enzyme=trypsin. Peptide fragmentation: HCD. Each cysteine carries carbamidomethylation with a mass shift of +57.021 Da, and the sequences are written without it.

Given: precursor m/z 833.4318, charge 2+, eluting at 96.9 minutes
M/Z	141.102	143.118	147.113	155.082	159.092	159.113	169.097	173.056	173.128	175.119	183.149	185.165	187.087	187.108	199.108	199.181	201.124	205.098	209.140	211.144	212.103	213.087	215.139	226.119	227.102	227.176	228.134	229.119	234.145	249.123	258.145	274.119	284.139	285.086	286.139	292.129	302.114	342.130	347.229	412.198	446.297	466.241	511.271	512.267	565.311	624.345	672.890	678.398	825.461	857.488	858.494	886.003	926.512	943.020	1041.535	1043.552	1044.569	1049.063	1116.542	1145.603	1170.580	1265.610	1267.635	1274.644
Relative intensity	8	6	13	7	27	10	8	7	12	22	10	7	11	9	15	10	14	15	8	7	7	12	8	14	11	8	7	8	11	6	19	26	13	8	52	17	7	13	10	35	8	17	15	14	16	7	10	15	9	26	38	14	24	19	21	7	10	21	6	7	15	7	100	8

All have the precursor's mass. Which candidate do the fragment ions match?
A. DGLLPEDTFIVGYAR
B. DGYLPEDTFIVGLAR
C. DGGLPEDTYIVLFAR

DGLLPEDTFIVGYAR, labeled A.

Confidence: high
Assigned peaks: b2 (173.056) | y1 (175.119) | a3 (258.145) | b3 (286.139) | internal-GYA (292.129) | internal-PED (342.130) | y4 (466.241) | y9-H2O^2+ (512.267) | y5 (565.311) | y6 (678.398) | y7 (825.461) | y8 (926.512) | y9 (1041.535) | y10 (1170.580) | y11 (1267.635)